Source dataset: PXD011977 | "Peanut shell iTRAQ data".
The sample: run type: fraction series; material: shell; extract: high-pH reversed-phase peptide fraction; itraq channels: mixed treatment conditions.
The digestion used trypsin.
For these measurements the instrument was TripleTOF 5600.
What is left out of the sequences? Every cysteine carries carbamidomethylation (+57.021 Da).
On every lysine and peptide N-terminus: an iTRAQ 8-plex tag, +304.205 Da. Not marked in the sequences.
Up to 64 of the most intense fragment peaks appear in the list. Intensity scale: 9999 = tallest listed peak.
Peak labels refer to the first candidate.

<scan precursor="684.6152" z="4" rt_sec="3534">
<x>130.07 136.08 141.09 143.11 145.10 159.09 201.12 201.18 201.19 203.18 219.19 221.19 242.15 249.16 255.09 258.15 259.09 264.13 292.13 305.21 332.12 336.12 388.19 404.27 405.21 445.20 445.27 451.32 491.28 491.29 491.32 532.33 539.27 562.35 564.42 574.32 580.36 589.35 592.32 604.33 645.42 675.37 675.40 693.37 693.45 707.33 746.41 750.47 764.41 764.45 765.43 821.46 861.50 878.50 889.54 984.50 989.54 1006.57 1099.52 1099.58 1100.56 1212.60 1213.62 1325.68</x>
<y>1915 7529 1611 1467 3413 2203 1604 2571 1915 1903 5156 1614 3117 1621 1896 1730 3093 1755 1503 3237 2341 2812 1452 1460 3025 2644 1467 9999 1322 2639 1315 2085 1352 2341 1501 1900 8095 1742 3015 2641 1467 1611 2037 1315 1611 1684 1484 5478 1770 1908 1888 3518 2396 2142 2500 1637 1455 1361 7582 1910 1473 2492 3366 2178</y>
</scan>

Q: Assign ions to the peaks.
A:
  136.08 imm. Y
  159.09 imm. W
  336.12 internal GYD
  405.21 internal IQY
  451.32 y1
  491.29 b1
  562.35 y2-H2O
  580.36 y2
  675.37 b3-H2O
  693.45 y3
  746.41 b4-H2O
  750.47 y4
  764.41 b4
  821.46 b5
  861.50 y5-NH3
  984.50 b6
  1006.57 y6
  1099.52 b7
  1212.60 b8

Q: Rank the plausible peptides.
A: WTTAGYDLIQYLQQGIEK (almost certain, 99%)

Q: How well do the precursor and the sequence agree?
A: The calculated m/z equals 684.6271; accordingly, the error equals -17.3 ppm.

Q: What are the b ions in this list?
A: b1, b4, b5, b6, b7 and b8.

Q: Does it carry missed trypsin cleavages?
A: No, none.